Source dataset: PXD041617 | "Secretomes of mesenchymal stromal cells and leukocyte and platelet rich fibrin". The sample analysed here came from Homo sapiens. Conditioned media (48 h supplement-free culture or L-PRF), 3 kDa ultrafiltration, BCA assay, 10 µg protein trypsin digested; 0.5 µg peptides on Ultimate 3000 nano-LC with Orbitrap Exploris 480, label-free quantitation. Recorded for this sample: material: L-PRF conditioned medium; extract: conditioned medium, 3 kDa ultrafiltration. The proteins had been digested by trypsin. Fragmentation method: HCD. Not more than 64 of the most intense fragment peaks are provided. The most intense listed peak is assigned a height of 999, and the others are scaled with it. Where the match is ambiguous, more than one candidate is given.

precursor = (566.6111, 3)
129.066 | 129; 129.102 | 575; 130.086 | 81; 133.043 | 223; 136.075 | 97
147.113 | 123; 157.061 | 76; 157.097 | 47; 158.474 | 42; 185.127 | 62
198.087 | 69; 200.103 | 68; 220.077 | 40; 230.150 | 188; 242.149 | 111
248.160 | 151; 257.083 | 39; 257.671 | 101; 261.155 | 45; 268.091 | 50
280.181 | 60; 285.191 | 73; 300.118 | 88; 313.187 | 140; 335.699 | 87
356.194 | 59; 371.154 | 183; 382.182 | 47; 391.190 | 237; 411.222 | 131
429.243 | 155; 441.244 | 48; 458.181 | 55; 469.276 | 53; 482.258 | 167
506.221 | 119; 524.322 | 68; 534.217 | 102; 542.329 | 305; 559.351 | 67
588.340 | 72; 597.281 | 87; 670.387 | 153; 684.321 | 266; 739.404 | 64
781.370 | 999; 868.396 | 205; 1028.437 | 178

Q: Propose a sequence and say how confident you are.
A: TKAGALQC[+57.0215]SPSDAYTK (99%)

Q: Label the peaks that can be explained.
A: 129.066 int(AG), 129.102 y1-H2O, 130.086 y1-NH3, 133.043 immonium C(cam), 136.075 immonium Y, 147.113 y1, 185.127 int(AL), 200.103 int(AGA), 230.150 b2, 242.149 int(LQ), 248.160 y2, 300.118 int(PSD), 313.187 int(ALQ), 335.699 b7 2+, 371.154 int(PSDA), 382.182 y7-H2O 2+, 391.190 y7 2+, 411.222 y3, 429.243 b5, 482.258 y4, 524.322 b6-H2O, 534.217 int(PSDAY), 542.329 b6, 597.281 y5, 670.387 b7, 684.321 y6, 781.370 y7, 868.396 y8, 1028.437 y9

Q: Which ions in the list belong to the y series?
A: y1, y2, y3, y4, y5, y6, y7, y8 and y9.